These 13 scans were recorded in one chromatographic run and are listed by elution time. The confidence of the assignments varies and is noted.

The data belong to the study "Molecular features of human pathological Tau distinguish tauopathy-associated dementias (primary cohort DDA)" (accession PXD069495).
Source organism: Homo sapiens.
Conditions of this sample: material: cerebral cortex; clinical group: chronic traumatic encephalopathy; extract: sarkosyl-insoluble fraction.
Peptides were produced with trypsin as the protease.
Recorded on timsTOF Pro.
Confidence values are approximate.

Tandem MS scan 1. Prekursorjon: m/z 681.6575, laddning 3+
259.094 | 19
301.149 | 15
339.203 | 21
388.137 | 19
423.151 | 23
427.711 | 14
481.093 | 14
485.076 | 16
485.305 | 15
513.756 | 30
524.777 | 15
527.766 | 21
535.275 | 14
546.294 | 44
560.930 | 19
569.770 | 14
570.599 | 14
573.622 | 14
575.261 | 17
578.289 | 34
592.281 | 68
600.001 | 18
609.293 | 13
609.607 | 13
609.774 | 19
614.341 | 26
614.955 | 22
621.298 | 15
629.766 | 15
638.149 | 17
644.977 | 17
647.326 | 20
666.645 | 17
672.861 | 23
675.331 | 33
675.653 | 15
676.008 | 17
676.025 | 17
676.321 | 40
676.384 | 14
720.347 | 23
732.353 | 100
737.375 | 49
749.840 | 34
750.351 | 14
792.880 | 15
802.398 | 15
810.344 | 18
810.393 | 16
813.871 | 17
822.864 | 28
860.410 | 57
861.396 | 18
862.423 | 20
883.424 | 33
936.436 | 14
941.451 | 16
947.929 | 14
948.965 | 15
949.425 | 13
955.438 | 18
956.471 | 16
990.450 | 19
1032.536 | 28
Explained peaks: 388.137 int. EEE | 423.151 b4-H2O | 527.766 b9++ | 546.294 y5 | 592.281 b10++ | 672.861 y13++ | 675.331 y6 | 675.653 p-H2O+++ | 732.353 y7 | 737.375 y14++ | 813.871 b15++ | 860.410 y9 | 955.438 b8
Peptide call: (-18.01)-EAEEEEKKVEGAGEEQAAK - weak, 55%; or none of these - weak, 45%

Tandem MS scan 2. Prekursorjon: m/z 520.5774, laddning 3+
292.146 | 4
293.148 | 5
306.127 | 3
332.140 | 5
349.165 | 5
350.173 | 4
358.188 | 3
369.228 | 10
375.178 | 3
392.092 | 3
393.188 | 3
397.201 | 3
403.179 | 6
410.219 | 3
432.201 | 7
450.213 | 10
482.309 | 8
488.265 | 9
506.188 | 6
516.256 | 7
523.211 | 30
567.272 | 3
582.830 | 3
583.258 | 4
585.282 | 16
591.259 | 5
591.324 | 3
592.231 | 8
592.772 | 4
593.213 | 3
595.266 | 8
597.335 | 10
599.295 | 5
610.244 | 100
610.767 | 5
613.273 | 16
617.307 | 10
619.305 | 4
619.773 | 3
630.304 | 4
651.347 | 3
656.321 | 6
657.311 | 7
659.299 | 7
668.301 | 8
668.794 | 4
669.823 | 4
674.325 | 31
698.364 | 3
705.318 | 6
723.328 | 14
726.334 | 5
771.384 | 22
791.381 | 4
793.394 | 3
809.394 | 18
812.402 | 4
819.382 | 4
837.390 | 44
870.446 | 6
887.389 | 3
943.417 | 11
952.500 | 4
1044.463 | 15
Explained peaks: 332.140 y2-NH3 | 349.165 y2 | 393.188 int. PGHT | 450.213 int. PGHTG | 488.265 a5 | 506.188 y3-NH3 | 516.256 b5 | 523.211 y3 | 591.259 y9++ | 592.231 y4-H2O | 593.213 y4-NH3 | 599.295 b6-H2O | 610.244 y4 | 610.767 y10-H2O++ | 613.273 int. PGHTGY | 617.307 b6 | 619.773 y10++ | 656.321 b7-H2O | 659.299 y11-H2O++ | 668.301 y11++ | 674.325 b7 | 705.318 y5-H2O | 723.328 y5 | 809.394 a8 | 819.382 b8-H2O | 837.390 b8 | 943.417 y7 | 1044.463 y8
Peptide call: (-18.01)-ELPGHTGYLSC(+71.04)C(+71.04)R - moderate, 75%; or none of these - very weak, 25%

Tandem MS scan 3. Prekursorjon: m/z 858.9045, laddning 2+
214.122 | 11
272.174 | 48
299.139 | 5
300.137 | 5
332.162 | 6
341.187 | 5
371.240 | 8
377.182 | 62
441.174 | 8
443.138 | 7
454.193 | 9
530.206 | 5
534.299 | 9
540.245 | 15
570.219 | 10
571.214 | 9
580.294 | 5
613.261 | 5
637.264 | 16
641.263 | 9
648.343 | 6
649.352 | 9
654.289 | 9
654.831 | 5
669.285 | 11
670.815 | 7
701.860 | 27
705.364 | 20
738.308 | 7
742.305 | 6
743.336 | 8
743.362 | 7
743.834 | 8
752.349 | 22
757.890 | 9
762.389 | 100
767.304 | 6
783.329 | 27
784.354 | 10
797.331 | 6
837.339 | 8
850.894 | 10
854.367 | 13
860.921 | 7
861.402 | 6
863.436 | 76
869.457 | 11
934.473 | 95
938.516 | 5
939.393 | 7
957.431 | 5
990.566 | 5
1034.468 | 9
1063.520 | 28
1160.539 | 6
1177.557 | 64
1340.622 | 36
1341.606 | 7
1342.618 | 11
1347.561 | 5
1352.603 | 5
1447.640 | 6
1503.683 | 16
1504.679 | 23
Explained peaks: 214.122 b2 | 272.174 y2 | 371.240 y3 | 377.182 b3 | 441.174 int. YYN | 534.299 y4 | 540.245 b4 | 570.219 int. YYNE | 637.264 b5-NH3 | 648.343 y5 | 654.289 b5 | 670.815 y12++ | 705.364 y6 | 743.336 y13-H2O++ | 743.834 y13-NH3++ | 752.349 y13++ | 762.389 y7 | 783.329 b6 | 837.339 b7-NH3 | 854.367 b7 | 863.436 y8 | 934.473 y9 | 1063.520 y10 | 1160.539 y11-NH3 | 1177.557 y11 | 1340.622 y12 | 1503.683 y13 | 1504.679 y13 13C
Peptide call: NVYYNEATGGNYVPR - very strong, 99%
Matched intensity: 74%
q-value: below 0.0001
Taxon: Homo sapiens
Order taken from the database: N1-V2, P14-R15

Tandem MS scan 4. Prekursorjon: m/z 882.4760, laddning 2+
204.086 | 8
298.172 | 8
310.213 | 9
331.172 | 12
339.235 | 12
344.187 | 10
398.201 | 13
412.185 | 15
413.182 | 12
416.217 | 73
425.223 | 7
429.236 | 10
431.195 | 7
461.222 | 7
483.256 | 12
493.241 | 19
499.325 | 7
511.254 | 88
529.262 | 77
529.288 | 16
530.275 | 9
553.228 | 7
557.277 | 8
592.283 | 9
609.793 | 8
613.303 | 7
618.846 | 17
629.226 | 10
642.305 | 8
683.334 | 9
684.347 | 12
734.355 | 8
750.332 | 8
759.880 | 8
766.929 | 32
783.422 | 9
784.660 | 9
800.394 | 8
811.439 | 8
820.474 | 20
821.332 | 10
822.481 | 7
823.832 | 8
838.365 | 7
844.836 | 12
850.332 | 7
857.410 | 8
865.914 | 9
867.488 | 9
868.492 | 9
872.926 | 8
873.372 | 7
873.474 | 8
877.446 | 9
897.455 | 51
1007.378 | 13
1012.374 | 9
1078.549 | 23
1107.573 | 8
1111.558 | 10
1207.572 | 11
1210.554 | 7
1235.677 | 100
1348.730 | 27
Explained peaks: 310.213 int. VPI | 398.201 y4-H2O | 412.185 b5-H2O | 416.217 y4 | 511.254 b6-H2O | 529.262 b6 | 529.288 y5 | 766.929 y14++ | 800.394 y7 | 867.488 b9 | 868.492 b9 13C | 873.474 p-H2O++ | 897.455 y8 | 1235.677 y11 | 1348.730 b13
Peptide call: SGSPTVPIKPPC(+71.04)IPN(+0.98)GK - weak, 50%; or none of these - weak, 50%

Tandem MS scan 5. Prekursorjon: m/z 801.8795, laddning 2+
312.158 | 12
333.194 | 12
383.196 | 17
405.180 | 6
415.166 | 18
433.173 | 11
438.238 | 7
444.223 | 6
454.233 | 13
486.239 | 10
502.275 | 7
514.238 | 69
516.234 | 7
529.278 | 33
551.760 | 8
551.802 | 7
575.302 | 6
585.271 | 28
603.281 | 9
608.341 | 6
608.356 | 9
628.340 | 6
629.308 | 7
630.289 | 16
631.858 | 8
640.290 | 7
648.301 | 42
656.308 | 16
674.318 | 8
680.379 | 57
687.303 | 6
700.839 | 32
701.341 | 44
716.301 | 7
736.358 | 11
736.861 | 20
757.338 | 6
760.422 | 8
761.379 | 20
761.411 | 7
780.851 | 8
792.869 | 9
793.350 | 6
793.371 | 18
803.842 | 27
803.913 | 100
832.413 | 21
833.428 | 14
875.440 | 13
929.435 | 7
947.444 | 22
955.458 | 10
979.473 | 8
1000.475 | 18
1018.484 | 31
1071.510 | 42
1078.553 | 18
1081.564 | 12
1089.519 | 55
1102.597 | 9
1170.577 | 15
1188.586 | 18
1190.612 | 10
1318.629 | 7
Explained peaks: 312.158 int. T(-18.01)EV | 333.194 y2 | 383.196 int. AT(-18.01)EV | 415.166 b4 | 444.223 y3-H2O | 486.239 a5 | 514.238 b5 | 585.271 b6 | 630.289 y5-H2O | 648.301 y5 | 656.308 b7 | 700.839 y13++ | 701.341 y13++ 13C | 736.358 y14++ | 736.861 y14++ 13C | 761.379 y6 | 792.869 p-H2O++ | 793.371 p-NH3++ | 832.413 y7 | 929.435 y8-H2O | 947.444 y8 | 955.458 b10 | 1000.475 y9-H2O | 1018.484 y9 | 1071.510 y10-H2O | 1089.519 y10 | 1170.577 y11-H2O | 1188.586 y11
Peptide call: MAT(-18.01)EVAADALGEEWK - weak, 40%; or MATEVAAD(-18.01)ALGEEWK - very weak, 30%; or MATE(-18.01)VAADALGEEWK - very weak, 15%; or none of these - very weak, 15%
Taxon: Homo sapiens

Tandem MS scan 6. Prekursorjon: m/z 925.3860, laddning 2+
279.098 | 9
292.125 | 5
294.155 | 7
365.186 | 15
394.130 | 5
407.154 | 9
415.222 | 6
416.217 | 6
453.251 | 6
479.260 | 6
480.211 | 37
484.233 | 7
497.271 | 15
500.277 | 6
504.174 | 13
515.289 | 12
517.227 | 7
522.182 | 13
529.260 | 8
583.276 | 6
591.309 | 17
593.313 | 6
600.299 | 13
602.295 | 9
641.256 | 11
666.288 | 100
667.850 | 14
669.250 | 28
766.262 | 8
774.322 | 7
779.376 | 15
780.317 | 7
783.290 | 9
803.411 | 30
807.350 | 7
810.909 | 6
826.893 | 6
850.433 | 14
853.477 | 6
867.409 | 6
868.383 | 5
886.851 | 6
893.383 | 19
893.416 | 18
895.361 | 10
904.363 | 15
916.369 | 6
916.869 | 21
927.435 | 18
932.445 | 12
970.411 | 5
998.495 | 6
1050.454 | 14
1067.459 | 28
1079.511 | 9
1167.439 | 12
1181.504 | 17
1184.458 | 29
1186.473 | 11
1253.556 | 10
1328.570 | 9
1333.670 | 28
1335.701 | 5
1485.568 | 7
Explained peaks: 279.098 int. YD | 292.125 b3 | 365.186 y3 | 407.154 b4 | 480.211 y4 | 504.174 b5-H2O | 522.182 b5 | 602.295 y5-CH4SO | 641.256 a6 | 666.288 y5 | 669.250 b6 | 766.262 b7-NH3 | 779.376 y6 | 783.290 b7 | 893.416 y7 | 916.369 p-H2O++ | 916.869 p-NH3++ | 1067.459 y8 | 1167.439 b10-NH3 | 1181.504 y9 | 1184.458 b10 | 1328.570 y10 | 1485.568 b12
Peptide call: AGYDDFNC(+71.04)NIWDAM(+15.99)K - very strong, 99%
Matched intensity: 51%
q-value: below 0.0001
Taxon: Homo sapiens
Order taken from the database: A1-Y3, A13-K15

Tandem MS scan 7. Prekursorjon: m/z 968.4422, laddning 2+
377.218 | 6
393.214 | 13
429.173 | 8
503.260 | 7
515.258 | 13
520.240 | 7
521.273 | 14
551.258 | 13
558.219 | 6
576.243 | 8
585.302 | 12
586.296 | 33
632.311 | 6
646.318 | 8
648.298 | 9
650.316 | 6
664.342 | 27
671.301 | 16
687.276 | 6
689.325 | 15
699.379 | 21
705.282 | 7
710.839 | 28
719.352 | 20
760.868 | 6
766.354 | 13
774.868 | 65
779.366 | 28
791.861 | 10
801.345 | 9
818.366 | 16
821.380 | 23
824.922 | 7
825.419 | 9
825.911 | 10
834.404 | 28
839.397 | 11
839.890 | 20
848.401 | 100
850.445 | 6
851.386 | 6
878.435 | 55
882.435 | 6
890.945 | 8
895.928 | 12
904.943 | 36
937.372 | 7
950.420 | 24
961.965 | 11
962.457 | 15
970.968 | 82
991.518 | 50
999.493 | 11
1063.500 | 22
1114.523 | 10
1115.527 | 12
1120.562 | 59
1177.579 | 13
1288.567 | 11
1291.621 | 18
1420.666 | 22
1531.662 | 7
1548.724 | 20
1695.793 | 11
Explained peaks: 515.258 y5 | 520.240 b5 | 586.296 y6 | 648.298 b6 | 699.379 y7 | 851.386 y16++ | 937.372 b8 | 999.493 y10 | 1114.523 y11 | 1115.527 y11 13C | 1288.567 y12 | 1531.662 y14
Peptide call: FSGLDQC(+71.04)DGGWLADGS(-18.01)VR - very weak, 20%; or FSGLDQC(+71.04)DGGWLAD(-18.01)GSVR - very weak, 20%; or none of these - weak, 60%

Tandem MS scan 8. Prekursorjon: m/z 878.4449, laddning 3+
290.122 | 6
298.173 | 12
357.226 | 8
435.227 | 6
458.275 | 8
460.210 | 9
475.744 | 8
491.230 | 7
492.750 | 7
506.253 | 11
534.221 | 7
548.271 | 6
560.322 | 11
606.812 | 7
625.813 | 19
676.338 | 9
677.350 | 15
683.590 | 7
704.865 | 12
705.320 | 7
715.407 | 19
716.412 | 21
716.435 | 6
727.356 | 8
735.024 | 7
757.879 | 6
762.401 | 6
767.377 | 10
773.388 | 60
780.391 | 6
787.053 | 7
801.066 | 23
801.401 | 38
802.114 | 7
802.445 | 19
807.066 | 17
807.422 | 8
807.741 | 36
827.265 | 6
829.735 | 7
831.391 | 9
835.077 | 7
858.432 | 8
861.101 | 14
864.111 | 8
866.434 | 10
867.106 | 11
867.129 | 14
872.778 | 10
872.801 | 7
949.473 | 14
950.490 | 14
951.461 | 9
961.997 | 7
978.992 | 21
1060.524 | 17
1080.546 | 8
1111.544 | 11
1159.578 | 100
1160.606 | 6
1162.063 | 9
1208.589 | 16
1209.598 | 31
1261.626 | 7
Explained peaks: 298.173 b3-H2O | 357.226 y3 | 458.275 y4 | 534.221 int. PTYGD | 677.350 b6 | 704.865 b13-NH3++ | 715.407 y7 | 773.388 y22+++ | 802.445 y8 | 807.066 y23+++ | 831.391 b8-H2O | 872.778 p-NH3+++ | 949.473 y9 | 950.490 y18++ | 951.461 b18-NH3++ | 978.992 y19++ | 1060.524 y20++ | 1159.578 y22++ | 1208.589 y12
Peptide call: LTTPTYGDLNHLVSATM(+15.99)SGVTTS(-18.01)LR - very weak, 25%; or LTTPTYGDLNHLVSATM(+15.99)SGVTT(-18.01)SLR - very weak, 10%; or none of these - moderate, 65%

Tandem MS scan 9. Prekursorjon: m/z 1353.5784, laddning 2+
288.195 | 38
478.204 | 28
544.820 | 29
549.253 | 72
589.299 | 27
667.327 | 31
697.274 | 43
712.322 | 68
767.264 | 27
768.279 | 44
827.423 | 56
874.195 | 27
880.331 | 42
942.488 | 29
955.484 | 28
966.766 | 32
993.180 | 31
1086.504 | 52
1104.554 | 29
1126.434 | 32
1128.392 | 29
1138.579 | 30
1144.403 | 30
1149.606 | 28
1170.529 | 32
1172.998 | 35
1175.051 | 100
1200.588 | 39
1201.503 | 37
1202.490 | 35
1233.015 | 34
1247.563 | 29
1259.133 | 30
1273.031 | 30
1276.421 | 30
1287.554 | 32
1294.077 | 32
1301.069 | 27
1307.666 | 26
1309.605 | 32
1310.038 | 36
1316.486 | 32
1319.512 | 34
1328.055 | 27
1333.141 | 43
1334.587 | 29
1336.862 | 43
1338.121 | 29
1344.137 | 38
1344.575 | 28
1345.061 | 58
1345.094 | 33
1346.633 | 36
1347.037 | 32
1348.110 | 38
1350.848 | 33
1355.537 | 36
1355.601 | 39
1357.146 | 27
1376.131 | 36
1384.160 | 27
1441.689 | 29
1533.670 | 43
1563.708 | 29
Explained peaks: 549.253 y5 | 712.322 y6 | 1086.504 y9 | 1144.403 b9 | 1287.554 y21-H2O++ | 1344.575 p-H2O++ | 1345.061 p-NH3++
Peptide call: NEKC(+47.98)NENYTTDFIFNLYSEEGK - very weak, 30%; or none of these - moderate, 70%

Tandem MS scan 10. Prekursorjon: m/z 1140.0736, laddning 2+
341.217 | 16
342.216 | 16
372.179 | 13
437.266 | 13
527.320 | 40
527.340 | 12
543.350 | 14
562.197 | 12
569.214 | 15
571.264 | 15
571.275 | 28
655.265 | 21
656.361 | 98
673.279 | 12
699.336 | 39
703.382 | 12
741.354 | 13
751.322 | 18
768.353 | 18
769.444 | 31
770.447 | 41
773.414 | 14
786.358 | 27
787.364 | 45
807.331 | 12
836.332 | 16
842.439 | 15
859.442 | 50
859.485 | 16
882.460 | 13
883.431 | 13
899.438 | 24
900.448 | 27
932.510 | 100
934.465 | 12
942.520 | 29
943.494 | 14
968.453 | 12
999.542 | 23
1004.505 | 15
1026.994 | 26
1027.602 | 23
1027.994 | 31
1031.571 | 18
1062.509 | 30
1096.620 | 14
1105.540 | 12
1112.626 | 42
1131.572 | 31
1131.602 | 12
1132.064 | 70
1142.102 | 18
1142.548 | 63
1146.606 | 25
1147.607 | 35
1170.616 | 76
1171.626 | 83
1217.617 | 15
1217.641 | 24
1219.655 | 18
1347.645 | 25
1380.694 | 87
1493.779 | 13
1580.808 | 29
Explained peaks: 341.217 b3 | 527.320 y5 | 571.275 b5 | 656.361 y6 | 699.336 b6 | 768.353 b7-H2O | 769.444 y7 | 786.358 b7 | 899.438 b8 | 900.448 b8 13C | 932.510 y8 | 1026.994 y18++ | 1031.571 y9 | 1062.509 b9 | 1131.572 p-NH3++ | 1132.064 p-NH3++ 13C | 1146.606 y10 | 1147.607 y10 13C | 1217.641 y11 | 1347.645 b12 | 1380.694 y12 | 1493.779 y13 | 1580.808 y14
Peptide call: IINDDQSLYADVYLED(-18.01)GLIK - strong, 85%; or none of these - very weak, 15%
Matched intensity: 48%
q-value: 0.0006
Taxon: Homo sapiens
Order taken from the database: D16-K20

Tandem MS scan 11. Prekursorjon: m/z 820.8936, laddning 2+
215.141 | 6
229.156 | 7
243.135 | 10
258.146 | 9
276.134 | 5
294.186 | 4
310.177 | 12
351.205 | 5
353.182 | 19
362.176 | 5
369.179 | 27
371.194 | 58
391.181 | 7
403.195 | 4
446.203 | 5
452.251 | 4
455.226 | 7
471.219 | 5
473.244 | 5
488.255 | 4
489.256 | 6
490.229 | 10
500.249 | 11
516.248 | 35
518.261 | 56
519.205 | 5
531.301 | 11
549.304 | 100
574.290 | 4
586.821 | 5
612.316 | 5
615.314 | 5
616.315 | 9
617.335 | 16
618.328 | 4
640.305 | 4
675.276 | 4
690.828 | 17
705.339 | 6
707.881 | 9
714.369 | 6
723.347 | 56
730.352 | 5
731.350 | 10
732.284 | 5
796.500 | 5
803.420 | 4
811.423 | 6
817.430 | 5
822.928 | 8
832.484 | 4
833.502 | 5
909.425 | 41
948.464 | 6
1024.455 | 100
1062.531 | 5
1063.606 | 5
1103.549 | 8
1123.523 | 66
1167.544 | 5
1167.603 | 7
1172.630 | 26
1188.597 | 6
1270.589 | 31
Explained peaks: 215.141 a2 | 243.135 b2 | 276.134 int. QF | 294.186 y2 | 351.205 y3 | 353.182 b3-H2O | 362.176 y6++ | 371.194 b3 | 403.195 int. PTGF | 452.251 y4 | 455.226 y7++ | 490.229 int. QFVD | 500.249 b4-H2O | 518.261 b4 | 531.301 y5-H2O | 549.304 y5 | 617.335 b5 | 690.828 y11-H2O++ | 705.339 y6-H2O | 723.347 y6 | 909.425 y7 | 1024.455 y8 | 1123.523 y9 | 1270.589 y10
Peptide call: (+27.99)-TIQFVDWC(+71.04)PTGFK - strong, 85%; or none of these - very weak, 15%
Matched intensity: 68%
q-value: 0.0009
Order taken from the database: T1-I2, F12-K13

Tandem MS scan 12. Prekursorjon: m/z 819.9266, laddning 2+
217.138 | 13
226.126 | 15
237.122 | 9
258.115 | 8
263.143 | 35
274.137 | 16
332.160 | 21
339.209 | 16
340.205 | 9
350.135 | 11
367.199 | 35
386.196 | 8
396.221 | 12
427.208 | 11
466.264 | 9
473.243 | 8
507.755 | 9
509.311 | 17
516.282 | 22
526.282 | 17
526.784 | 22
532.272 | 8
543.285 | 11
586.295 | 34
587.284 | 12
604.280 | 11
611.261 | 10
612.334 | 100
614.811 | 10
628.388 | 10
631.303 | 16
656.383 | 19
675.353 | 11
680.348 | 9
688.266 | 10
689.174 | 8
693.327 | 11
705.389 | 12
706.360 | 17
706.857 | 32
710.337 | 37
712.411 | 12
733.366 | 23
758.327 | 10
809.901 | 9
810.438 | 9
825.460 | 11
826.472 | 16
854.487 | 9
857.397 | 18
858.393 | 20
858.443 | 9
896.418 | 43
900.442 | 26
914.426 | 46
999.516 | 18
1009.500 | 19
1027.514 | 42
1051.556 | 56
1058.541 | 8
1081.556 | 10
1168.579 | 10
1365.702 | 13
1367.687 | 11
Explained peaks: 274.137 y3 | 367.199 b4 | 396.221 int. GLPQ | 466.264 b5 | 612.334 y6 | 710.337 b7 | 857.397 b8 | 858.393 b8 13C | 896.418 b9-H2O | 914.426 b9 | 999.516 a10 | 1009.500 b10-H2O | 1027.514 b10 | 1058.541 y10 | 1365.702 b13
Peptide call: D(-18.01)GVLVDEFGLPQIPAS - moderate, 80%; or none of these - very weak, 20%

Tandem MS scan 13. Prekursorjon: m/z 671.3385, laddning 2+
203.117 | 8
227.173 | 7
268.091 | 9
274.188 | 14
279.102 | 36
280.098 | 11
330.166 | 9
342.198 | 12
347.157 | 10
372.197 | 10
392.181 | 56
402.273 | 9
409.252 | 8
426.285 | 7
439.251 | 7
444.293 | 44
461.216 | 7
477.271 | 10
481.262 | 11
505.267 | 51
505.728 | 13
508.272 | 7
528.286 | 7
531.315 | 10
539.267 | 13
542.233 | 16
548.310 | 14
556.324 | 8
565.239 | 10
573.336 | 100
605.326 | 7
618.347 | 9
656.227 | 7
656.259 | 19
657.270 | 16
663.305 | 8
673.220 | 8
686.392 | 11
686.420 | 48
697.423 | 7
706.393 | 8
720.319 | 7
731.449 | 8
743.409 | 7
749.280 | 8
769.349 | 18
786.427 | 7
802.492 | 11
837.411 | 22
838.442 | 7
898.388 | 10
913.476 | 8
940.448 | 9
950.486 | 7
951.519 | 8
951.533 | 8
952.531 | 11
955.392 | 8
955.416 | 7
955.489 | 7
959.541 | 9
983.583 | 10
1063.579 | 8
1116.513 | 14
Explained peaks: 227.173 int. LL | 274.188 y2 | 392.181 b3 | 426.285 y4-H2O | 444.293 y4 | 477.271 a4 | 505.267 b4 | 573.336 y5 | 656.259 b5 | 686.420 y6 | 769.349 b6 | 837.411 y7 | 898.388 b7 | 950.486 y8 | 955.416 b8 | 1063.579 y9
Peptide call: YDLLC(+47.98)LEGLVR - strong, 90%
Matched intensity: 47%
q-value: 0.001
Taxon: Homo sapiens
Order taken from the database: Y1-D2, V10-R11